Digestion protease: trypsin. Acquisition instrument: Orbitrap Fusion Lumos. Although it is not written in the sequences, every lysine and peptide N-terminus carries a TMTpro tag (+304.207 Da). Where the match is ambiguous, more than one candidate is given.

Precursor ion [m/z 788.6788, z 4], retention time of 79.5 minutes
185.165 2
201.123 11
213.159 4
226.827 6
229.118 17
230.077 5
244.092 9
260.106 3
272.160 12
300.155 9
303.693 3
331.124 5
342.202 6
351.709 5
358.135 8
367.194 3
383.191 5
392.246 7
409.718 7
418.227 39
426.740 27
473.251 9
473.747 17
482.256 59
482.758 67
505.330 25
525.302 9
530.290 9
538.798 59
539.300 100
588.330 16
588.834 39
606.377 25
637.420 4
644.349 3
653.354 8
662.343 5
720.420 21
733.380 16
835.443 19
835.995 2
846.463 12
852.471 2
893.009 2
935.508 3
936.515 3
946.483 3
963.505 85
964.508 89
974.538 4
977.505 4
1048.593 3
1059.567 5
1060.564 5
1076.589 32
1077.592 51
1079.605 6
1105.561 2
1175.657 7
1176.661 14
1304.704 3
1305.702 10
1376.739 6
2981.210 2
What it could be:
* NAGDAIMQVYDGTKPMDVVSK, 0.90
Mods: only the fixed ones | Molecular formula: C119[13C]21H230N28[15N]6O42S2 | Calculated monoisotopic mass: 3150.6875 Da | Bond coverage: 9 of 20 | Residues whose order the peaks leave open: N1-D4, D11-K14, P15-V18, V19-K21
Identified fragments: 530.29 is b3-NH3 | 637.42 is y3 | 662.34 is b4 | 733.38 is b5 | 846.46 is b6 | 893.01 is y11 2+ | 974.54 is y12 2+ | 977.51 is b7 | 1079.61 is y7 | 1105.56 is b8